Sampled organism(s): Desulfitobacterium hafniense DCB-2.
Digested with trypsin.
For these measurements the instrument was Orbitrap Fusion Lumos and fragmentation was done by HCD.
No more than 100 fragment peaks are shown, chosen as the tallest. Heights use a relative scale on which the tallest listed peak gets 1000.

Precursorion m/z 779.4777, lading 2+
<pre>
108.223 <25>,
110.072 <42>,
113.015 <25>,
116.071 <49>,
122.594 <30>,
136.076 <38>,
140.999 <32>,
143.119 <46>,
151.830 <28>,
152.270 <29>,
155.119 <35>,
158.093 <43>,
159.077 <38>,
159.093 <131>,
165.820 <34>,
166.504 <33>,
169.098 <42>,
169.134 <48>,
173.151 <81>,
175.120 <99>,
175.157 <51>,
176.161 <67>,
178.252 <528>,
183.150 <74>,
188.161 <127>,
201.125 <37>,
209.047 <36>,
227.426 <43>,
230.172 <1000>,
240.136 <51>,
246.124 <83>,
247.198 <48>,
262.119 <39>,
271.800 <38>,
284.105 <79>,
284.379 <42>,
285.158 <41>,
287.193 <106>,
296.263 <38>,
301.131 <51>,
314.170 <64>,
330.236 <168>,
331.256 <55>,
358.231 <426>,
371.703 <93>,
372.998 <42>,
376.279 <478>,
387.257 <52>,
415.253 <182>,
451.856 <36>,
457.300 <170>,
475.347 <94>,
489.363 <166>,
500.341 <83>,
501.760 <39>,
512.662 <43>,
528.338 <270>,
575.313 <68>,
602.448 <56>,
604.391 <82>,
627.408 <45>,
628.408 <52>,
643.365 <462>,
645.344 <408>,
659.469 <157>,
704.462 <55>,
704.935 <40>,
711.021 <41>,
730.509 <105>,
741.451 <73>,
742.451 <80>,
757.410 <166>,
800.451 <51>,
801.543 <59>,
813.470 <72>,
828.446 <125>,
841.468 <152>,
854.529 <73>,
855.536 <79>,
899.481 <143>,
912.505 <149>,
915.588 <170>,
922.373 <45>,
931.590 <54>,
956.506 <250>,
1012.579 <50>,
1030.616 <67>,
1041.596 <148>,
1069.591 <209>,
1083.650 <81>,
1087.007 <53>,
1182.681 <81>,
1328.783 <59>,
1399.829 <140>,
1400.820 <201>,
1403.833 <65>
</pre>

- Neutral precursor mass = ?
  1556.941 Da [(m/z − 1.00728) × 2].

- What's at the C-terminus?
  Lysine, symbol K.

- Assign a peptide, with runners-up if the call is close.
  (tmt)-GAGLDNAAGLLK(tmt)
Confidence in the match: 0.99

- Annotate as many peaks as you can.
  230.172 whole tag, 287.193 b1, 330.236 a2, 358.231 b2, 376.279 y1, 387.257 a3, 415.253 b3, 489.363 y2, 500.341 a4, 528.338 b4, 602.448 y3, 643.365 b5, 659.469 y4, 730.509 y5, 757.410 b6, 800.451 a7, 801.543 y6, 828.446 b7, 899.481 b8, 915.588 y7, 956.506 b9, 1030.616 y8, 1041.596 a10, 1069.591 b10, 1182.681 b11